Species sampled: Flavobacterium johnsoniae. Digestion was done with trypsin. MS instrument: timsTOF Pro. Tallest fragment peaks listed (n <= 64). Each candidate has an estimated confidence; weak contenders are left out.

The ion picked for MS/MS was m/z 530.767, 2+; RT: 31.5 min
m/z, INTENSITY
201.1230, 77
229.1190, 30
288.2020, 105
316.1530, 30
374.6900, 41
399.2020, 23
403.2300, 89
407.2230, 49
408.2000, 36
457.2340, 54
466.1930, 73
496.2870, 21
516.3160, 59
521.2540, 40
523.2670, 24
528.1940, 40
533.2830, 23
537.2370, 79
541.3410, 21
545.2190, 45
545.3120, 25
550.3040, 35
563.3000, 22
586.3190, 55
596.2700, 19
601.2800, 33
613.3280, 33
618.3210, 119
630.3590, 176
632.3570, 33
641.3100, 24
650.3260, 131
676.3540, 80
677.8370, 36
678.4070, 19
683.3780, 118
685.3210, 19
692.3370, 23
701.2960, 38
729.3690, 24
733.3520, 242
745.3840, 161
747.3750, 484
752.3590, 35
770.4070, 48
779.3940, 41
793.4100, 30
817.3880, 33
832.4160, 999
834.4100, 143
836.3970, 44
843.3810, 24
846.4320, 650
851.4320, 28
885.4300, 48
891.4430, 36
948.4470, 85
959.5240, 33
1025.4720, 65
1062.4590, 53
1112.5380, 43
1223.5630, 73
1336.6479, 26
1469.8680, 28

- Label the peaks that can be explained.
  288.2020 (y2 +LR), 403.2300 (y3 +D), 516.3160 (y4 +L), 630.3590 (y5 +N), 745.3840 (y6 +D), 832.4160 (y7 +S), 229.1190 (b2 +DI), 316.1530 (b3 +S), 545.2190 (b5 +DN), 613.3280 (y5-NH3), 408.2000 (y7-NH3++), 528.1940 (b5-NH3), 201.1230 (a2)

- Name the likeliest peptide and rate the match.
  DISDNLDLR
How sure: very strong

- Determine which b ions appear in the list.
  b2, b3 and b5.